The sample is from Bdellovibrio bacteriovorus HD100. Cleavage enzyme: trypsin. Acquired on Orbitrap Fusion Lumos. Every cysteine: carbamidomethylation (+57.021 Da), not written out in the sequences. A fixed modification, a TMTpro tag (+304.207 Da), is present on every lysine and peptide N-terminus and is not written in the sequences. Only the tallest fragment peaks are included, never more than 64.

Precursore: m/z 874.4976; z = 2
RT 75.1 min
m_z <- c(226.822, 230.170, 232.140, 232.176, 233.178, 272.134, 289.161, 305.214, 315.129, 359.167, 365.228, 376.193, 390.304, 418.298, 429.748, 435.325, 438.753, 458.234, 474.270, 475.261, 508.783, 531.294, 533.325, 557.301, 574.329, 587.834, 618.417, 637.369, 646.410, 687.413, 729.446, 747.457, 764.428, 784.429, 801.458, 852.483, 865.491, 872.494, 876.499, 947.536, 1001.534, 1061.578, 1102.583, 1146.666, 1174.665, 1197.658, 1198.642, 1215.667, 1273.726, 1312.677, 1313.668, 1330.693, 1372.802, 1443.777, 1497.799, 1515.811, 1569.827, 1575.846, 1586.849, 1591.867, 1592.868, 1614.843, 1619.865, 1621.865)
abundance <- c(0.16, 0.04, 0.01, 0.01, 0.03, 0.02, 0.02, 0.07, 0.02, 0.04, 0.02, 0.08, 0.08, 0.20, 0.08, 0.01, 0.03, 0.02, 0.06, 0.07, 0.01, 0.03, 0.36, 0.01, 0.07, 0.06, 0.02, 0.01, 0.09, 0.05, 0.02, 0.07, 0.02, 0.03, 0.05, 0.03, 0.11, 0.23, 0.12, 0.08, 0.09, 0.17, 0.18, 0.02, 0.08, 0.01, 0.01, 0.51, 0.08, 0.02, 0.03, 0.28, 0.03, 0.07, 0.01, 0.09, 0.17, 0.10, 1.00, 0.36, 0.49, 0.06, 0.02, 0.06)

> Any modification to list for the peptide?
Nope.

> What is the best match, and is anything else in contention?
LDLTEANIVVSGGR (0.99)

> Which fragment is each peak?
232.140 (y2); 272.134 (y3-NH3); 289.161 (y3); 305.214 (whole tag); 315.129 (internal EAN); 359.167 (y4-NH3); 376.193 (y4); 390.304 (a1); 418.298 (b1); 458.234 (y5-NH3); 475.261 (y5); 533.325 (b2); 557.301 (y6-NH3); 574.329 (y6); 618.417 (a3); 646.410 (b3); 687.413 (y7); 729.446 (b4-H2O); 747.457 (b4); 784.429 (y8-NH3); 801.458 (y8); 865.491 (p-H2O 2+); 872.494 (y9); 876.499 (b5); 947.536 (b6); 1001.534 (y10); 1061.578 (b7); 1102.583 (y11); 1146.666 (a8); 1174.665 (b8); 1197.658 (y12-H2O); 1198.642 (y12-NH3); 1215.667 (y12); 1273.726 (b9); 1312.677 (y13-H2O); 1313.668 (y13-NH3); 1330.693 (y13); 1372.802 (b10)

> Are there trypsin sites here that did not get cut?
The peptide contains none.